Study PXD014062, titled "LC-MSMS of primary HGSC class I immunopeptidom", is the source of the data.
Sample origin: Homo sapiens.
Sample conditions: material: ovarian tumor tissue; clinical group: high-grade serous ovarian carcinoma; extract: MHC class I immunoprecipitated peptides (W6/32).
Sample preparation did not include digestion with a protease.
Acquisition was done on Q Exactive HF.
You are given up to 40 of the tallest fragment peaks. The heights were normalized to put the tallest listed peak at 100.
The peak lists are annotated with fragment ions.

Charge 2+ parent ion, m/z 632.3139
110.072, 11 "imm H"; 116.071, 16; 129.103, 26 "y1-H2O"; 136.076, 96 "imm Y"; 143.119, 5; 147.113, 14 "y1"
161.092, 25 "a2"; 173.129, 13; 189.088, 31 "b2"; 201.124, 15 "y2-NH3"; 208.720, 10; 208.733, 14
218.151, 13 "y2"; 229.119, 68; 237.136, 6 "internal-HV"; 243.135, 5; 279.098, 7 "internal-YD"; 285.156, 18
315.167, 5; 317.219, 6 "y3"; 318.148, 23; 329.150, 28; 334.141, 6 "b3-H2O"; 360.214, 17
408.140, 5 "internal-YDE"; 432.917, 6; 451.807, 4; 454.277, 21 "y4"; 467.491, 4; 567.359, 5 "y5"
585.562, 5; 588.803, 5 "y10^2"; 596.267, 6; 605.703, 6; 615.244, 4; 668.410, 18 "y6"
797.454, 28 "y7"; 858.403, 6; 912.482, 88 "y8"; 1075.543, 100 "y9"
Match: STYDETLHVAK (confidence 0.99)
Chemical formula: C55H86N14O20 | Precursor mass error: -0.8 ppm | Intensity explained: 67% | Precursor neutral mass: 1262.613 Da | Stretches of unproven order: none